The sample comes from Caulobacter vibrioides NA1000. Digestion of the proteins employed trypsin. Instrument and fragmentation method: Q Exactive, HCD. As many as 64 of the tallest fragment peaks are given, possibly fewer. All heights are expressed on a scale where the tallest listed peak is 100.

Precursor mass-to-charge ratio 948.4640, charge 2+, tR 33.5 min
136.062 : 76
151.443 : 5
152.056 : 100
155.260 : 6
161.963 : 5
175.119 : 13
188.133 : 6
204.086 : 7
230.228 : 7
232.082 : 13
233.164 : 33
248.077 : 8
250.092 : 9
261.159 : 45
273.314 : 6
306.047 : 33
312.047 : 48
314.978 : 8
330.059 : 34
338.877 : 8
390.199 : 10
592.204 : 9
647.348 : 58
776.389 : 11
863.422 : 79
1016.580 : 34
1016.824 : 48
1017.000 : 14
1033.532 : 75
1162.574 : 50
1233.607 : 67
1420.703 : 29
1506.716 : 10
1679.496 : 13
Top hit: LFESWAEGLSEPLFDR
Estimated probability: 99%
Other contenders: none in contention
Chemical formula: C88H126N20O27
Mass error: +1.7 ppm
Explained intensity: 46%
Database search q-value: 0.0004
Order not fixed by the main ion series: L1-F2, S4-W5, G8-L9, P12-D15
Assignments: 175.119 is y1 | 233.164 is a2 | 261.159 is b2 | 390.199 is b3 | 647.348 is y5 | 776.389 is y6 | 863.422 is y7 | 1033.532 is y9 | 1162.574 is y10 | 1233.607 is y11 | 1506.716 is y13